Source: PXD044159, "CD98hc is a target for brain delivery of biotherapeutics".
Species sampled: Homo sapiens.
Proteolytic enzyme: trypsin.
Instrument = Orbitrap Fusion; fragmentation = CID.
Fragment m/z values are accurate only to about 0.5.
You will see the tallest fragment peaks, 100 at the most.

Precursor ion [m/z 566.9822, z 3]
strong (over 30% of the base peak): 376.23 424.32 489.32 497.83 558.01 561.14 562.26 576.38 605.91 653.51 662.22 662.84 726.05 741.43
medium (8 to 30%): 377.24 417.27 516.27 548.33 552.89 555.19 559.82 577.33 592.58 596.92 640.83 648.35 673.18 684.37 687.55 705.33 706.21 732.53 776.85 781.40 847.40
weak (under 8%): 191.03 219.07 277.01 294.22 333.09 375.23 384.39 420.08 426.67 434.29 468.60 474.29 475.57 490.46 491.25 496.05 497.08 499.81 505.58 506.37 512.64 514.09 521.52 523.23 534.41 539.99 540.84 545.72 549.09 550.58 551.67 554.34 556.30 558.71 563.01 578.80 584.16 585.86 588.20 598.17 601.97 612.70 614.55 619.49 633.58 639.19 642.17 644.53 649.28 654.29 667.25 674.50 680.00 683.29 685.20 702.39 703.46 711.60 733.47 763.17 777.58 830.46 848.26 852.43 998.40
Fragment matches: 376.23 y1 +K[+229.1629], 489.32 y2 +L, 576.38 y3 +S, 705.33 y4 +E, 852.43 y5 +F, 781.40 y11^2+, 294.22 b2 +HR, 732.53 b6, 847.40 b7 +D, 424.32 b7^2+, 497.83 b8^2+ +F, 605.91 b10^2+ +ES, 662.22 b11^2+ +L, 596.92 b10-18^2+, 653.51 b11-18^2+, 561.14 precursor-18^3+, 377.24 y1 iso1, 490.46 y2 iso1, 577.33 y3 iso1, 706.21 y4 iso1, 733.47 b6 iso1, 848.26 b7 iso1
Top hit: HRPDLLDFESLK[+229.1629] - 99%
Chemical formula: C74[13C]4H124N19[15N]O22
Theoretical neutral mass: 1697.9304 Da
Precursor mass error: -3.3 ppm
Intensity explained: 51%
Backbone bonds with an ion: 8 of 11
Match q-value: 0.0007
Protein match: Spectrin beta chain, non-erythrocytic 2 (SPTBN2, O15020)
Residues: 218-229
Precursor neutral mass: 1697.925 Da
Order taken from the database: P3-L6